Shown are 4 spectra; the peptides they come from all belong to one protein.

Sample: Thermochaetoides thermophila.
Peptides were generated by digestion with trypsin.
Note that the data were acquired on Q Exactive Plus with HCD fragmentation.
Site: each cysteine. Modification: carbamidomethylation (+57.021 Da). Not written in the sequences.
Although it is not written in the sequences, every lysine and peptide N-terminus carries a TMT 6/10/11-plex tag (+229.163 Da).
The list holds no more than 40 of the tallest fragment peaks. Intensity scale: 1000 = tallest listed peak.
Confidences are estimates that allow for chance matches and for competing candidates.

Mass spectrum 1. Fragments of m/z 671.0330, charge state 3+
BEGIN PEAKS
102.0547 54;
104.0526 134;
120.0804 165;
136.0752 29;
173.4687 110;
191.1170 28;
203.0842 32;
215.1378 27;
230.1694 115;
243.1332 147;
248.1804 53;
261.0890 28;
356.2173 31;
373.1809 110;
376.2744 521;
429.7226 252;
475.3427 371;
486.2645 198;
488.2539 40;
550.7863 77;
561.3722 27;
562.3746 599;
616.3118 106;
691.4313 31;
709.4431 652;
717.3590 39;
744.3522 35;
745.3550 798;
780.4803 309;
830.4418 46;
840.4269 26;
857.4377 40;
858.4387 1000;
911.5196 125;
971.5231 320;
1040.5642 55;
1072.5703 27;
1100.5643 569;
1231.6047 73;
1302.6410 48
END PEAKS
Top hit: EEQELLEMAFSVK
Reliability: 99%
Peaks accounted for: y1 = 376.2744; y2 = 475.3427; y3 = 562.3746; y4 = 709.4431; y5 = 780.4803; y6 = 911.5196; y7 = 1040.5642; b2 = 488.2539; b3 = 616.3118; b4 = 745.3550; b5 = 858.4387; b6 = 971.5231; b7 = 1100.5643; b8 = 1231.6047; b9 = 1302.6410; y4-H2O = 691.4313; b5-H2O = 840.4269; a4 = 717.3590; a5 = 830.4418; a7 = 1072.5703; internal MA = 203.0842; internal EL-CO = 215.1378; internal EL = 243.1332; internal EM = 261.0890; internal ELL = 356.2173; Imm-E = 102.0547; Imm-M = 104.0526; Imm-F = 120.0804; cleaved tag = 230.1694

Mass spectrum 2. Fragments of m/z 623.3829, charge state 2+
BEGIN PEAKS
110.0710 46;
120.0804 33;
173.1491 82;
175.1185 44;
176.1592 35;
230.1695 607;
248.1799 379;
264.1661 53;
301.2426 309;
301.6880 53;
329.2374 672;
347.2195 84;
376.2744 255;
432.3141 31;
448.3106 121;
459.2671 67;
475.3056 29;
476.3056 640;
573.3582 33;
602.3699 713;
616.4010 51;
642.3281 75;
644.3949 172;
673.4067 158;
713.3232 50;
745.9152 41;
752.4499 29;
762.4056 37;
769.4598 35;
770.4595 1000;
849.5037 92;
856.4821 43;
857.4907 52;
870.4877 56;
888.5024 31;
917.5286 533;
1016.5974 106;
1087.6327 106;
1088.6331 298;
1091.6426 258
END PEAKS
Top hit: VFPAPEK
Reliability: 99%
Peaks accounted for: y1 = 376.2744; y3 = 602.3699; y4 = 673.4067; y5 = 770.4595; y6 = 917.5286; y6++ = 459.2671; b1 = 329.2374; b2 = 476.3056; b3 = 573.3582; b4 = 644.3949; b6 = 870.4877; y5-H2O = 752.4499; a1 = 301.2426; a2 = 448.3106; a4 = 616.4010; Imm-F = 120.0804; cleaved tag = 230.1695

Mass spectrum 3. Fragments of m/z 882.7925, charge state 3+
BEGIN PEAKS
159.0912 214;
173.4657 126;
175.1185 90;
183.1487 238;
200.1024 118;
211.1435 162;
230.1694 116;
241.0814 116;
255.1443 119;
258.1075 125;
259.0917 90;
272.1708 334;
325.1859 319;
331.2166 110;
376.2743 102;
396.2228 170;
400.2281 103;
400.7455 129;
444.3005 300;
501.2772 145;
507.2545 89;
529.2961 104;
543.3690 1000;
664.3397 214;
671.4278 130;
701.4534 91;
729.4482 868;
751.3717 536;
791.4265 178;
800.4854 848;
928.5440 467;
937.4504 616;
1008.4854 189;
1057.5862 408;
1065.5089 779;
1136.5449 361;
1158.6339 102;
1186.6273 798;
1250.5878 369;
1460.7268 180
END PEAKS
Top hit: TIVWAQEEPLNAGAWSYTQPR
Reliability: 90%
Peaks accounted for: y1 = 175.1185; y2 = 272.1708; y3 = 400.2281; y4 = 501.2772; y5 = 664.3397; y6 = 751.3717; y7 = 937.4504; y8 = 1008.4854; y9 = 1065.5089; y10 = 1136.5449; y11 = 1250.5878; y13 = 1460.7268; b1 = 331.2166; b2 = 444.3005; b3 = 543.3690; b4 = 729.4482; b5 = 800.4854; b6 = 928.5440; b7 = 1057.5862; b8 = 1186.6273; y2-NH3 = 255.1443; a4 = 701.4534; a8 = 1158.6339; internal PL-CO = 183.1487; internal AQ = 200.1024; internal PL = 211.1435; internal EE-H2O = 241.0814; internal QE = 258.1075; internal EE = 259.0917; internal PLN = 325.1859; internal PLNA = 396.2228; Imm-W = 159.0912; cleaved tag = 230.1694

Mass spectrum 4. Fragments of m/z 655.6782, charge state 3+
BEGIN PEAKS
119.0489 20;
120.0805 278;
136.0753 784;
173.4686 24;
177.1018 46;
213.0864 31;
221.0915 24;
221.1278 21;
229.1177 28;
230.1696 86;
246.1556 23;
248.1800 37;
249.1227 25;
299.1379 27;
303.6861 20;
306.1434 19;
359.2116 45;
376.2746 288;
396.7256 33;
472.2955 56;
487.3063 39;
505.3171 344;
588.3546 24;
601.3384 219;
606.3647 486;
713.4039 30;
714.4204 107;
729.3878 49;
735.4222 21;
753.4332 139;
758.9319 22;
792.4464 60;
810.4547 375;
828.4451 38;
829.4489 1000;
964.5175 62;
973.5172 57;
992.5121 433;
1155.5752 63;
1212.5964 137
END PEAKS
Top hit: ELELDYYGFTEK
Reliability: 99%
Peaks accounted for: y1 = 376.2746; y2 = 505.3171; y3 = 606.3647; y3++ = 303.6861; y4 = 753.4332; y5 = 810.4547; y6 = 973.5172; b1 = 359.2116; b2 = 472.2955; b3 = 601.3384; b4 = 714.4204; b5 = 829.4489; b6 = 992.5121; b7 = 1155.5752; b8 = 1212.5964; y2-H2O = 487.3063; y3-H2O = 588.3546; y4-H2O = 735.4222; y5-H2O = 792.4464; y5-H2O++ = 396.7256; a6 = 964.5175; internal YG = 221.0915; internal FT-CO = 221.1278; internal LD = 229.1177; internal FT = 249.1227; internal GFT = 306.1434; Imm-F = 120.0805; Imm-Y = 136.0753; cleaved tag = 230.1696

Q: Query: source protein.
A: 2-oxoglutarate dehydrogenase, mitochondrial (CTHT_0001270, G0RZ09, Chaetomium thermophilum).

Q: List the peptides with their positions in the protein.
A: ELELDYYGFTEK (180-191), VFPAPEK (821-827), TIVWAQEEPLNAGAWSYTQPR (965-985), EEQELLEMAFSVK (1023-1035).

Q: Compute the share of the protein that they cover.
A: 53 of its 1042 residues (5%).